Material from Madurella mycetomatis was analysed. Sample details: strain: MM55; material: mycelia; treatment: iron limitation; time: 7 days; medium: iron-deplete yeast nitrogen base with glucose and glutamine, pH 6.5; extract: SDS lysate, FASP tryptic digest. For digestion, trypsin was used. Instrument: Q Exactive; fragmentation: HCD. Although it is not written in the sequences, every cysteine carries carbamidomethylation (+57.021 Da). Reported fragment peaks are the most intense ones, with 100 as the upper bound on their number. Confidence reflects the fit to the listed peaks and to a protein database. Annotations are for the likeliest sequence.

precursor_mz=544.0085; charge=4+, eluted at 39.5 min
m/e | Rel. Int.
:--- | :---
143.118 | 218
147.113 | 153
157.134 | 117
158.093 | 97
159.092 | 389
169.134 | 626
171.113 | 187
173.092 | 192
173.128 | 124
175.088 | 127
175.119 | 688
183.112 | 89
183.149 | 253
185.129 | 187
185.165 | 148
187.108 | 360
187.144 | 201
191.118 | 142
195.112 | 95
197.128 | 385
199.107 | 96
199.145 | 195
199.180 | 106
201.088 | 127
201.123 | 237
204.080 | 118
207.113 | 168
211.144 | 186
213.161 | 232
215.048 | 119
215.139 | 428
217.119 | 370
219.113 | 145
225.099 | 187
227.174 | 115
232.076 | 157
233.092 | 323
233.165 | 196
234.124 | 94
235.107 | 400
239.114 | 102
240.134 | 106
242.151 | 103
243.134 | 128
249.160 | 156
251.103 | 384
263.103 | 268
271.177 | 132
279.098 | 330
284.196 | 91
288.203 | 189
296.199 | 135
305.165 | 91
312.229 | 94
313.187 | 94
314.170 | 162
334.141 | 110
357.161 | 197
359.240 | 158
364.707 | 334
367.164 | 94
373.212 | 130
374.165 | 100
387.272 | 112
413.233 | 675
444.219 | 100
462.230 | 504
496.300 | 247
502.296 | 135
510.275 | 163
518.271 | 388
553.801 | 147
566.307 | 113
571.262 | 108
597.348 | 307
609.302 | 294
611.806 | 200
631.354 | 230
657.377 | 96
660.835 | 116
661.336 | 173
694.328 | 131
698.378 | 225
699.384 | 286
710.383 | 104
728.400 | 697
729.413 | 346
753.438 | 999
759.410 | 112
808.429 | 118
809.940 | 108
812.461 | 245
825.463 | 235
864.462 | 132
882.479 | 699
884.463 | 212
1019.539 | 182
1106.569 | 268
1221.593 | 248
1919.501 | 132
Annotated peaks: {"175.119": "y1", "288.203": "y2", "359.240": "y3", "496.300": "y4", "597.348": "y5", "753.438": "y7", "882.479": "y8", "1019.539": "y9", "510.275": "y9 2+", "1106.569": "y10", "1221.593": "y11", "660.835": "y12 2+", "279.098": "b2", "158.093": "y1-NH3", "271.177": "y2-NH3", "864.462": "y8-H2O", "251.103": "a2", "296.199": "internal PVV", "314.170": "internal VVD", "334.141": "internal DFA", "357.161": "internal CPV", "661.336": "y12 2+ iso1"}
Proposed peptide: YDFACPVVDSHEGVTHALR
Certainty: 0.99
Close rivals: -
Modifications: only the fixed ones
Error: -0.4 ppm
Bonds covered: 12 of 18
Taxon: Madurella mycetomatis
Measured neutral mass: 2172.005 Da
Termini: one end was not made by the enzyme
Order not fixed by the main ion series: Y1-D2, F3-V7, G13-V14